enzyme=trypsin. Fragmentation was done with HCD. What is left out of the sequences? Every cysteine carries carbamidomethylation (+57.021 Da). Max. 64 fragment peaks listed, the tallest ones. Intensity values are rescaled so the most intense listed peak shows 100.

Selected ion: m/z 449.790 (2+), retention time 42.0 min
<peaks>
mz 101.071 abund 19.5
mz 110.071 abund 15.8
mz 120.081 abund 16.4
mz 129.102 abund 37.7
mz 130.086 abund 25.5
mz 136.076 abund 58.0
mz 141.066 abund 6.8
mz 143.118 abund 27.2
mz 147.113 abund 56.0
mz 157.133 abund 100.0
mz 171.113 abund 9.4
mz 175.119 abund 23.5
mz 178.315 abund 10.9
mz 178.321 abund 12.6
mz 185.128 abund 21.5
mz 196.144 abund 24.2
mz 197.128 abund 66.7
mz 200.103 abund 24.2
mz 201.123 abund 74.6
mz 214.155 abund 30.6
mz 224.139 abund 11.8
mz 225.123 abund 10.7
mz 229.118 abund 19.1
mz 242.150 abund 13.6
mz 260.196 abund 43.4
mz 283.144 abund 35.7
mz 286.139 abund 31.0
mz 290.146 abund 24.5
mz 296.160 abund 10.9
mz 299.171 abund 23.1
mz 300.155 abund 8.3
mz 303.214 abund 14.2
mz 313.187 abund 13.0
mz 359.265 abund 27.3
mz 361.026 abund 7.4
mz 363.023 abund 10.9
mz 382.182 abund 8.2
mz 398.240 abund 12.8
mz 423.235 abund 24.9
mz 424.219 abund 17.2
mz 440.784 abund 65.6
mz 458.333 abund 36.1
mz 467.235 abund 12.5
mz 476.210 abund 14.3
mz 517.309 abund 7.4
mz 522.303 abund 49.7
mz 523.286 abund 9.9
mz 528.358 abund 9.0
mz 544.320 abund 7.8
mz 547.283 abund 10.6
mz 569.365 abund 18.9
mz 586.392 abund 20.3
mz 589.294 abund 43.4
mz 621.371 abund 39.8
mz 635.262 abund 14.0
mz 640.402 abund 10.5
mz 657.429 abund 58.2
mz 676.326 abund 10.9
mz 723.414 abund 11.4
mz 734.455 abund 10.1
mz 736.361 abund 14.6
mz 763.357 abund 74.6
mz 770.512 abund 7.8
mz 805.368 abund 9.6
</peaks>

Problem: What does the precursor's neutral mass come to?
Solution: Computed: 897.565 Da. Method: (m/z − 1.00728) × 2.

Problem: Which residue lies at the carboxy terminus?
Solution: K, lysine.

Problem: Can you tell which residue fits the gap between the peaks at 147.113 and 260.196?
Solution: A gap of 113.083 fits leucine or isoleucine (L/I), residue mass 113.084.

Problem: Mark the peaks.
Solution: 147.113 = y1 +K, 260.196 = y2 +L, 359.265 = y3 +V, 458.333 = y4 +V, 586.392 = y5 +Q, 657.429 = y6 +A, 770.512 = y7 +L, 242.150 = b2 +QL, 313.187 = b3 +A, 129.102 = y1-H2O, 130.086 = y1-NH3, 569.365 = y5-NH3, 640.402 = y6-NH3, 224.139 = b2-H2O, 225.123 = b2-NH3, 296.160 = b3-NH3, 423.235 = b4-H2O, 424.219 = b4-NH3, 522.303 = b5-H2O, 523.286 = b5-NH3, 621.371 = b6-H2O, 734.455 = b7-H2O, 101.071 = a1, 214.155 = a2, 440.784 = precursor-H2O++, 299.171 = int AQV, 398.240 = int AQVV

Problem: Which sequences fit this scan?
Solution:
  QLAQVVLK (confidence 99%)
Looks chimeric with: AIDIGISEEDRK, 3+, precursor 449.24. Ions: 185.128 = b2, 300.155 = b3, 303.214 = y2, 547.283 = y4, 676.326 = y5, 763.357 = y6